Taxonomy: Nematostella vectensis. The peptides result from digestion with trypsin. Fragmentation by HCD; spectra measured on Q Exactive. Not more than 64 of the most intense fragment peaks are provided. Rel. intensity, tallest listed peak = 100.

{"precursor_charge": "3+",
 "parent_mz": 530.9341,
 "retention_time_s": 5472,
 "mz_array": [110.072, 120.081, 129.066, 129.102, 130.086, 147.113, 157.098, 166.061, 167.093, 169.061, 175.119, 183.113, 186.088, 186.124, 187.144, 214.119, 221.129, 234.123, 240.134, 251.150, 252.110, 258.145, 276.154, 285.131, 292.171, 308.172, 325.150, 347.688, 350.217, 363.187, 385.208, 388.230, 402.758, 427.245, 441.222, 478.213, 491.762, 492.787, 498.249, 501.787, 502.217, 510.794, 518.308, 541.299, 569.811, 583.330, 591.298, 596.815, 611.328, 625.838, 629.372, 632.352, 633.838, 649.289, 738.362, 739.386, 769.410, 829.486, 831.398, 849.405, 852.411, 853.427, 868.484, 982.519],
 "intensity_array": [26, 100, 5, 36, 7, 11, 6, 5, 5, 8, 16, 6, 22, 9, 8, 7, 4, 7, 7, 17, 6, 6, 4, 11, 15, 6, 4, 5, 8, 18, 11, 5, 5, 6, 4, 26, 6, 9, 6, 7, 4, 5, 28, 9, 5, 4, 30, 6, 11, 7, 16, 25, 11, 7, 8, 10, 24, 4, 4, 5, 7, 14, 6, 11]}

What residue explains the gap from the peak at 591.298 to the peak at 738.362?
Spacing 147.064 -> phenylalanine (F), residue mass 147.068.

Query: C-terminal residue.
Lysine, written K.

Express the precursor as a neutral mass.
The m/z less the proton mass (1.00728), all multiplied by 3, is 1589.780 Da.

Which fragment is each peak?
Imm-H (110.07), Imm-F (120.08), a2 (129.10), y1-NH3 (130.09), y1 (147.11), b2 (157.10), y2-H2O (258.15), y2 (276.15), int. FH (285.13), int. HGI (308.17), y3 (363.19), b4 (441.22), y4 (478.21), b5 (498.25), a6 (583.33), y5 (591.30), b6 (611.33), y6 (738.36), b7 (739.39), y7 (852.41), b8 (853.43)

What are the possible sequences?
GVFHGIQNFLDSEK
Conf.: near certain
Could also be: nothing close

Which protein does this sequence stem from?
Glutamate dehydrogenase (NEMVEDRAFT_v1g243194, A7S6F3), residues 258 to 271.

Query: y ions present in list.
y1, y2, y3, y4, y5, y6 and y7.